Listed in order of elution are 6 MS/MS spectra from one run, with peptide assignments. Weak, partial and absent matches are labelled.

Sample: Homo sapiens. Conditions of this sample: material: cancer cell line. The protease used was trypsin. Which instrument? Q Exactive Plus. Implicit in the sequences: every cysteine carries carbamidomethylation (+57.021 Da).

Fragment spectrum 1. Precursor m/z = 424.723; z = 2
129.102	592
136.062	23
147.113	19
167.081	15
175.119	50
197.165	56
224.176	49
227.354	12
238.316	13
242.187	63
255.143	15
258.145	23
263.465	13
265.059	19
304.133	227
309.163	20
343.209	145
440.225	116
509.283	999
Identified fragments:
y(1)+	175.119
b(2)-H2O+	224.176
b(2)+	242.187
y(5)-H3PO4++	255.143
internal PS[Phospho]	265.059
y(5)++	304.133
y(3)+	343.209
y(5)-H3PO4+	509.283
Proposed sequence: KLPS[Phospho]PAR - possible

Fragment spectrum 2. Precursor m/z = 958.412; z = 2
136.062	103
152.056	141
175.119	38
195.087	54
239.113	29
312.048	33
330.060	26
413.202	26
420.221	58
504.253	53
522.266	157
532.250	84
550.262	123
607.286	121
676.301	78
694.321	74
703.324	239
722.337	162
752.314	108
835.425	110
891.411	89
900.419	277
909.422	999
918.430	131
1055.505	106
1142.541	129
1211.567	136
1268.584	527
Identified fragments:
y(1)+	175.119
internal HG	195.087
internal TH	239.113
b(4)+	413.202
y(4)+	420.221
a(5)+	522.266
b(5)-H2O+	532.250
b(5)+	550.262
b(6)+	607.286
b(7)-H3PO4+	676.301
y(14)-H3PO4++	703.324
y(7)+	722.337
y(14)++	752.314
y(8)+	835.425
p-H3PO4++	909.422
y(10)+	1055.505
y(11)+	1142.541
y(12)-H3PO4+	1211.567
y(13)-H3PO4+	1268.584
Proposed sequence: [Gln->pyro-Glu]-QSLTHGS[Phospho]SGYINSTGSTR - probable; else [Gln->pyro-Glu]-QSLTHGSS[Phospho]GYINSTGSTR - unlikely
The site of the modification is ambiguous.

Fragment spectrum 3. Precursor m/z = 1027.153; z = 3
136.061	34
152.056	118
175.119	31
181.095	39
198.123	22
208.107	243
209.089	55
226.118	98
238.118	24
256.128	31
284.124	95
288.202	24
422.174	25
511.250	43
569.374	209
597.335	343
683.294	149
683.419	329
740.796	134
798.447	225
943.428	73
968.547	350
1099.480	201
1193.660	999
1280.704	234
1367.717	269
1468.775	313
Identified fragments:
y(1)+	175.119
a(2)+	198.123
b(2)-H2O+	208.107
b(2)-NH3+	209.089
b(2)+	226.118
internal PGT-H2O	238.118
internal PGT	256.128
internal PGE	284.124
y(2)+	288.202
internal PQGLD	511.250
y(5)+	569.374
y(11)++	597.335
y(6)+	683.419
b(14)-H2O++	740.796
y(7)+	798.447
b(9)-H2O+	943.428
y(9)+	968.547
y(11)+	1193.660
y(12)+	1280.704
y(13)+	1367.717
y(14)+	1468.775
Proposed sequence: QPPGTQQSHSS[Phospho]PGEITSSPQGLDNPALLR - possible; else QPPGTQQS[Phospho]HSSPGEITSSPQGLDNPALLR - unlikely; else QPPGT[Phospho]QQSHSSPGEITSSPQGLDNPALLR - unlikely; else QPPGTQQSHS[Phospho]SPGEITSSPQGLDNPALLR - unlikely
The site of the modification is ambiguous.

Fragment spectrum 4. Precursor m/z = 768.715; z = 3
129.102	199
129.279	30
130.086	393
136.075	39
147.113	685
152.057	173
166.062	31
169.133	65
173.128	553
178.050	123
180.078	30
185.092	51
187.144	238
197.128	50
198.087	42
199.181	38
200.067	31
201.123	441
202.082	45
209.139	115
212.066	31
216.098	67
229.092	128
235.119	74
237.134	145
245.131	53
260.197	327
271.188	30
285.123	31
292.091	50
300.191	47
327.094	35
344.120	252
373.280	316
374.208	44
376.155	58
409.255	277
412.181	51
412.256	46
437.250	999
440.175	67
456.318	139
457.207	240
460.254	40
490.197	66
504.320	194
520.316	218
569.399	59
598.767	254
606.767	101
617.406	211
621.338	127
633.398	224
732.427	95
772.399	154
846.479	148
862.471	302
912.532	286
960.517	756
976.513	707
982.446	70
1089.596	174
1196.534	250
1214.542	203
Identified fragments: none made
Proposed sequence: no reliable match

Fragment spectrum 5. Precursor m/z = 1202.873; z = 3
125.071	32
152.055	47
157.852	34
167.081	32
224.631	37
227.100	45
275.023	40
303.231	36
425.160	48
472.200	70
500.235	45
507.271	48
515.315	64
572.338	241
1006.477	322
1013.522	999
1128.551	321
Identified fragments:
internal PE	227.100
internal PSSLD	500.235
y(10)++	507.271
y(5)+	515.315
y(6)+	572.338
y(20)++	1006.477
y(10)+	1013.522
y(11)+	1128.551
Proposed sequence: EVDPS[Phospho]TGELQSLQMPESEGPSSLDPSQEGPTGLK - unlikely; else EVDPSTGELQS[Phospho]LQMPESEGPSSLDPSQEGPTGLK - unlikely; else EVDPST[Phospho]GELQSLQMPESEGPSSLDPSQEGPTGLK - unlikely
The site of the modification is ambiguous.

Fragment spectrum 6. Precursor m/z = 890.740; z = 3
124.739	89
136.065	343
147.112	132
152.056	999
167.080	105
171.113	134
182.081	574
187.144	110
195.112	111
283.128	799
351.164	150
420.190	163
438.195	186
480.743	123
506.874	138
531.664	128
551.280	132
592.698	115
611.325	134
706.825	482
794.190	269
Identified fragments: none made
Proposed sequence: unassigned